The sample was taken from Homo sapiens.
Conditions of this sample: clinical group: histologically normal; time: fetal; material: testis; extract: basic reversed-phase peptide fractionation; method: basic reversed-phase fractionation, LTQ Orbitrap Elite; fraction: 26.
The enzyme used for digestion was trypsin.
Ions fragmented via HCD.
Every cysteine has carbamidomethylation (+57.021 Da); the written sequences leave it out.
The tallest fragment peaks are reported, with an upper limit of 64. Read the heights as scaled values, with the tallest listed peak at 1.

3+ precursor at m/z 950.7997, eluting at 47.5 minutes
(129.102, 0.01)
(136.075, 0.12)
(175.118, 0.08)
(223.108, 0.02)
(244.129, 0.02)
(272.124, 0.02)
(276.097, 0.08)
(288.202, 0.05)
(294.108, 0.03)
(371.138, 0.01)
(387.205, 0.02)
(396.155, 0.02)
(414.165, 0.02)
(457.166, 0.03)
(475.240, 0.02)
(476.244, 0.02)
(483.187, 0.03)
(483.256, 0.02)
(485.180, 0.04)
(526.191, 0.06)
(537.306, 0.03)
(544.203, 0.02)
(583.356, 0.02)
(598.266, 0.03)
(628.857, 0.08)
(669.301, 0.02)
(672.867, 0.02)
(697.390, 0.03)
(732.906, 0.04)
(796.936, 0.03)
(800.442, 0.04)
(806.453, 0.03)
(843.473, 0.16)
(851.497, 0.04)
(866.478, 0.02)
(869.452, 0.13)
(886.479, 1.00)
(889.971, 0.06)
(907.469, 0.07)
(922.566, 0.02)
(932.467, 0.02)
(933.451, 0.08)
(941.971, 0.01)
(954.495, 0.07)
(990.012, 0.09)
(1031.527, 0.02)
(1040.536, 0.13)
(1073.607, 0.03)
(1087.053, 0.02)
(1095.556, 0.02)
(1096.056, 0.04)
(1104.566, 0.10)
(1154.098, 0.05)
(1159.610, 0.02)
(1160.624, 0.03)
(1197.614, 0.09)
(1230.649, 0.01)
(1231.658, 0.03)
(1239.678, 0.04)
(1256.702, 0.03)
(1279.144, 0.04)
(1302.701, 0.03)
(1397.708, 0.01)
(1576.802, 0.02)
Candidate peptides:
- (carb)-SYYSVQTAEWQAHPLYGSRPTLPR	99%
Mods: carbamylation on the N-terminus | Formula: C129H188N36O38 | Calculated mass: 2849.3885 Da | Precursor mass error: -3.9 ppm | Order not shown by the fragments: S1-Y2, P14-R19, P20-P23
Peak assignments:
(129.102, 0.01) = ?
(136.075, 0.12) = imm. Y
(175.118, 0.08) = y1
(223.108, 0.02) = ?
(244.129, 0.02) = ?
(272.124, 0.02) = ?
(276.097, 0.08) = b2-18
(288.202, 0.05) = ?
(294.108, 0.03) = b2
(371.138, 0.01) = ?
(387.205, 0.02) = ?
(396.155, 0.02) = internal-YYS-18
(414.165, 0.02) = internal-YYS
(457.166, 0.03) = b3
(475.240, 0.02) = ?
(476.244, 0.02) = ?
(483.187, 0.03) = ?
(483.256, 0.02) = ?
(485.180, 0.04) = ?
(526.191, 0.06) = b4-18
(537.306, 0.03) = ?
(544.203, 0.02) = b4
(583.356, 0.02) = y5
(598.266, 0.03) = ?
(628.857, 0.08) = y11(2+)
(669.301, 0.02) = ?
(672.867, 0.02) = ?
(697.390, 0.03) = y12(2+)
(732.906, 0.04) = y13(2+)
(796.936, 0.03) = y14(2+)
(800.442, 0.04) = ?
(806.453, 0.03) = ?
(843.473, 0.16) = ?
(851.497, 0.04) = ?
(866.478, 0.02) = y8-17
(869.452, 0.13) = ?
(886.479, 1.00) = ?
(889.971, 0.06) = y15(2+)
(907.469, 0.07) = ?
(922.566, 0.02) = ?
(932.467, 0.02) = ?
(933.451, 0.08) = ?
(941.971, 0.01) = ?
(954.495, 0.07) = y16(2+)
(990.012, 0.09) = y17(2+)
(1031.527, 0.02) = y18-18(2+)
(1040.536, 0.13) = y18(2+)
(1073.607, 0.03) = ?
(1087.053, 0.02) = ?
(1095.556, 0.02) = y19-18(2+)
(1096.056, 0.04) = y19-17(2+)
(1104.566, 0.10) = y19(2+)
(1154.098, 0.05) = y20(2+)
(1159.610, 0.02) = ?
(1160.624, 0.03) = ?
(1197.614, 0.09) = y21(2+)
(1230.649, 0.01) = ?
(1231.658, 0.03) = ?
(1239.678, 0.04) = y11-17
(1256.702, 0.03) = y11
(1279.144, 0.04) = y22(2+)
(1302.701, 0.03) = ?
(1397.708, 0.01) = ?
(1576.802, 0.02) = ?